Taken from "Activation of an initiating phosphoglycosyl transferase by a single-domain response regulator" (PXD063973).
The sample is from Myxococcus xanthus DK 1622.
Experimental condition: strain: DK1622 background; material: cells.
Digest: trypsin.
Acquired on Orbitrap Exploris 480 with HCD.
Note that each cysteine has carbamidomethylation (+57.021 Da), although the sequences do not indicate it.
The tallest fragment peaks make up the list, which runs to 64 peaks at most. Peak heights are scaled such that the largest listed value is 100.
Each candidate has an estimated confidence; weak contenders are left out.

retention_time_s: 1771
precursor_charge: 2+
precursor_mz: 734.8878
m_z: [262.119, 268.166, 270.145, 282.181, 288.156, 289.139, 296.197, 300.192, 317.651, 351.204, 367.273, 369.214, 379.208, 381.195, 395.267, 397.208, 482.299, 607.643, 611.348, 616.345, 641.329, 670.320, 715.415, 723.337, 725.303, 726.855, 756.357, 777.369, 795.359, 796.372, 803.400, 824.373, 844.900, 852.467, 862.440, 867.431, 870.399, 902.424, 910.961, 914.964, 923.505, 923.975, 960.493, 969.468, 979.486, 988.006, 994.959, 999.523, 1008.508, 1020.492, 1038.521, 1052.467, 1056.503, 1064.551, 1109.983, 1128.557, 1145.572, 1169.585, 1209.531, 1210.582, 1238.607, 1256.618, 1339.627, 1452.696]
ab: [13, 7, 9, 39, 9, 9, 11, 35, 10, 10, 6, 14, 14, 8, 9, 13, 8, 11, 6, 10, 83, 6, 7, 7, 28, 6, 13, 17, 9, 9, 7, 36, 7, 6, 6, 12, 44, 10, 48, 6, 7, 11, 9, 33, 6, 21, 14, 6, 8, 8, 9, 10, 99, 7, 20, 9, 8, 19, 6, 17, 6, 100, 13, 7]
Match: LVSLSVNDPFYSK
Probability correct: 0.99
Close rivals: none
Mods: none; Formula: C68H105N15O21; Precursor error: +0.1 ppm; Backbone bonds with an ion: 8 of 12; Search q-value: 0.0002; From protein: Outer membrane beta-barrel domain-containing protein (MXAN_2539, Q1D9B5); Protein positions: 101-113; Precursor neutral mass: 1467.761 Da; Cleavage: one end was not made by the enzyme; Stretches of unproven order: L1-V2, P9-F10, Y11-K13
Identified fragments:
mz,ion
270.145,internal SLS-H2O
282.181,b3-H2O
288.156,internal SLS
300.192,b3
395.267,b4-H2O
397.208,y3
482.299,b5-H2O
641.329,y5
756.357,y6
870.399,y7
969.468,y8
1056.503,y9
1169.585,y10
1238.607,y11-H2O
1256.618,y11